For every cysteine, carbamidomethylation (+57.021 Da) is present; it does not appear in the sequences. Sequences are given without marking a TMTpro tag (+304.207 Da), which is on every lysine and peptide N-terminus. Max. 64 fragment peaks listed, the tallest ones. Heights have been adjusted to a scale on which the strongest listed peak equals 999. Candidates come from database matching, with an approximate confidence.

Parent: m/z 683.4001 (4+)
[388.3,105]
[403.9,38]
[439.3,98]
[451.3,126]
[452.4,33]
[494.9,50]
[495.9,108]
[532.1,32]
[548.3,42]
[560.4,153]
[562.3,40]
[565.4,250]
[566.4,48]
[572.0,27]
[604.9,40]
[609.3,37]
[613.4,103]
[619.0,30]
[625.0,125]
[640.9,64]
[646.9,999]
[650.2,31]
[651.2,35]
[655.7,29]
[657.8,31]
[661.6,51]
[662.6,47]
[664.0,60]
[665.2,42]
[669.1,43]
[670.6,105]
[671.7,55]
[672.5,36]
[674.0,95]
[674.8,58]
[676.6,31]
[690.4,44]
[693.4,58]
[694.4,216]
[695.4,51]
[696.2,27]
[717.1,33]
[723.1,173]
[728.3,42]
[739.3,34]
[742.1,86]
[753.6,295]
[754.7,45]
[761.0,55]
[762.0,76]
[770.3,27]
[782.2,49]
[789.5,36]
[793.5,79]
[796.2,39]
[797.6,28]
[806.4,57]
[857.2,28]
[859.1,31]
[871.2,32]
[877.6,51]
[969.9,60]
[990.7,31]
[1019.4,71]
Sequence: AAVFLALEEQEKVENK, probability 99%
PTMs: only the fixed ones; Chemical formula: C105[13C]21H207N23[15N]6O36; Precursor mass error: -2.6 ppm; Matched intensity: 54%; Bond coverage: 10 of 15; Protein: Centrosomal protein 43 (CEP43, O95684); Location: 39-54; Protein's organism: Homo sapiens; Neutral mass: 2729.571 Da; Stretches of unproven order: A1-F4, L5-A6, Q10-E11
Peak annotations:
646.9  b(12)+++
753.6  b(11)++
565.4  y(2)
694.4  y(3)
560.4  b(8)++
451.3  y(1)
625.0  b(9)++
495.9  b(7)++
439.3  b(6)++
742.1  y(7)++
793.5  y(4)
693.4  b(4)
877.6  b(6)
695.4  y(3) isotope
566.4  y(2) isotope
452.4  y(1) isotope
990.7  b(7)

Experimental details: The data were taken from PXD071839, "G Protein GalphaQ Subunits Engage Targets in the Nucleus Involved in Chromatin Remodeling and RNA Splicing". Species sampled: Homo sapiens. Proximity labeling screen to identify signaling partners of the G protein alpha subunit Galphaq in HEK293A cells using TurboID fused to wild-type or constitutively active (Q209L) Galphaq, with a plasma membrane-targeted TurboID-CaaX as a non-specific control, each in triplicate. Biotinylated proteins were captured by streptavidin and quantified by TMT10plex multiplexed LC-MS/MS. Recorded for this sample: strain: HEK293A; material: cells; extract: streptavidin pulldown of biotinylated proteins; multiplexed conditions: Galphaq(Q209L)-TurboID, Galphaq(wild type)-TurboID, TurboID-CaaX control. Digestion was done with trypsin. Instrument used: Orbitrap Fusion. Fragmentation used: CID. Expect fragment mass errors of up to 0.5 m/z.